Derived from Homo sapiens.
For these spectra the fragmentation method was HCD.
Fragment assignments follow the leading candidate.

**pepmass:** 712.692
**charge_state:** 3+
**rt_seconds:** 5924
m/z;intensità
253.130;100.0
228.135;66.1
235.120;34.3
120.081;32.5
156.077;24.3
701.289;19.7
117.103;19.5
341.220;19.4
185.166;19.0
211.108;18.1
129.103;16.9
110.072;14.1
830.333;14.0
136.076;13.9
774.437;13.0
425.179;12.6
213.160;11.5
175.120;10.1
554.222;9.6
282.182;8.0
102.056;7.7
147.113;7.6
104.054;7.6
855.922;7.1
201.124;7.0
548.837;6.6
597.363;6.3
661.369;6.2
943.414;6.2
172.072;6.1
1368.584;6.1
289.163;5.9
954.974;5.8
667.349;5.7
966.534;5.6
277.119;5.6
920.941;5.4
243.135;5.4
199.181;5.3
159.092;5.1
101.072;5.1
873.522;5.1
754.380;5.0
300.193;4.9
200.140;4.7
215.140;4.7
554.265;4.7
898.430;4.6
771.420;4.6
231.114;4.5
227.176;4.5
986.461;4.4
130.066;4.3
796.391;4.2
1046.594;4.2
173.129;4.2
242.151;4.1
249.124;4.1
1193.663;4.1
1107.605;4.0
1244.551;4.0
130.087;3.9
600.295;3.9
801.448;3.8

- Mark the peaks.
  156.077 y1 +H; 253.130 y2 +P; 425.179 y4 +GD; 554.222 y5 +E; 701.289 y6 +F; 830.333 y7 +E; 943.414 y8 +L; 1368.584 y11 +DYF; 898.430 y15++; 954.974 y16++ +I; 228.135 b2 +VQ; 341.220 b3 +I; 1046.594 b9; 1193.663 b10 +F; 235.120 y2-H2O; 211.108 b2-NH3; 200.140 a2; 173.129 int. SI-CO; 185.166 int. IV-CO; 201.124 int. SI; 213.160 int. IV; 215.140 int. LE-CO; 242.151 int. QI; 243.135 int. LE; 249.124 int. EF-CO; 277.119 int. EF; 282.182 int. IVS-H2O; 300.193 int. IVS; 554.265 int. KDYF; 101.072 imm Q; 102.056 imm E; 110.072 imm H; 120.081 imm F; 136.076 imm Y

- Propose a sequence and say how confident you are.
  VQIVSIKDYFLEFEGDPH 99%

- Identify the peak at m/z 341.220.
  The signal at m/z 341.220 corresponds to b3, namely the first 3 residues (VQI), charge 1+.

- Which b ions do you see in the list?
  b2, b3, b9 and b10.

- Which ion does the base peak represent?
  The ion at m/z 253.130 is y2, corresponding to the last 2 residues (PH), charge 1+.

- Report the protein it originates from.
  Guanine nucleotide-binding protein subunit alpha-13 (GNA13, Q14344), residues 300 to 317.